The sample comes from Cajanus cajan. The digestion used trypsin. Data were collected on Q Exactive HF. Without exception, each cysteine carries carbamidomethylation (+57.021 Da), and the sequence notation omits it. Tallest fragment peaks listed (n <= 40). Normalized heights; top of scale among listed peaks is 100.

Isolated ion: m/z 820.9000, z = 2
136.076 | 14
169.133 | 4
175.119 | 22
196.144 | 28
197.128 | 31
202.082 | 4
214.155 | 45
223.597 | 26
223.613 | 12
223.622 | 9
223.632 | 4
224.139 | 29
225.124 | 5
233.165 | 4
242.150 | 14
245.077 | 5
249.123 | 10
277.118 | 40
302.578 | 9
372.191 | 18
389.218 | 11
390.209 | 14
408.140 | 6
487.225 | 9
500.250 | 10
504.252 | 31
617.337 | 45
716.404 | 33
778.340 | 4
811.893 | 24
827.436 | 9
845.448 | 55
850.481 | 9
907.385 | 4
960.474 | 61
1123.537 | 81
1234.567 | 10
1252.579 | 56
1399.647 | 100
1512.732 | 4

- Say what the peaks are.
  175.119 y1
390.209 y3
504.252 y4
617.337 y5
716.404 y6
845.448 y7
960.474 y8
1123.537 y9
1252.579 y10
1399.647 y11
1512.732 y12
242.150 b2
389.218 b3
487.225 y4-NH3
827.436 y7-H2O
224.139 b2-H2O
225.124 b2-NH3
372.191 b3-NH3
500.250 b4-H2O
778.340 b6-H2O
907.385 b7-H2O
1234.567 b10-NH3
214.155 a2
811.893 precursor-H2O 2+
202.082 NS internal
245.077 DE internal
249.123 FE-CO internal
277.118 FE internal
408.140 EYD internal
136.076 Imm-Y

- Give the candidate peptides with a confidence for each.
  QLFEYDEVLNSQR (almost certain)

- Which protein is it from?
  Protein translocase subunit SecA (KK1_003897, A0A151SSB4), residues 1125 to 1137.

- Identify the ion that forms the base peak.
  The identity of the m/z 1399.647 peak is y11: the last 11 residues (FEYDEVLNSQR), charge 1+.